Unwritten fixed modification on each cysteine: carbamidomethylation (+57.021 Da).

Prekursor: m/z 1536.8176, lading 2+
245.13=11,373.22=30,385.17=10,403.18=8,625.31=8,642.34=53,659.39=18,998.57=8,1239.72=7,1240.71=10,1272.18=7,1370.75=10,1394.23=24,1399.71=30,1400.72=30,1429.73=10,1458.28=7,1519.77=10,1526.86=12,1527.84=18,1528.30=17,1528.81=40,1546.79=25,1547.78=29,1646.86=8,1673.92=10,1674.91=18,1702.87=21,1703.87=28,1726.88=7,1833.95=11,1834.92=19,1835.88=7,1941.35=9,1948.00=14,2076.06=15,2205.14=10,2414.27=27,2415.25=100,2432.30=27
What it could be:
* GTKPFKPLEQLMGVFPAASGNFLPPSWR (90%)
Mods: none; Theoretical neutral mass: 3071.6055 Da; Precursor mass error: +4.9 ppm; Share of listed intensity explained: 55%; Bonds covered: 7 of 27; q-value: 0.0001; Source protein: 5'-3' exoribonuclease 2 (XRN2, Q9H0D6); Residues: 588-615; Precursor neutral mass: 3071.621 Da
Fragment assignments: 373.22 int(KPF), 625.31 y(5)-NH3, 642.34 y(5), 659.39 b(6), 998.57 b(9), 1239.72 b(11), 1370.75 b(12), 1399.71 y(13), 1400.72 y(13) M+1, 1526.86 b(14), 1528.30 parent-NH3++, 1528.81 parent-NH3++ M+1, 1546.79 y(14), 1547.78 y(14) M+1, 1673.92 b(15), 1674.91 b(15) M+1, 1702.87 y(16), 1703.87 y(16) M+1, 2414.27 y(22)

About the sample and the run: Sample species: Homo sapiens. Sample conditions: material: cells; extract: anti-Flag immunoprecipitation. Digestion of the proteins employed trypsin. Instrument used: Q Exactive HF. Fragmentation used: HCD.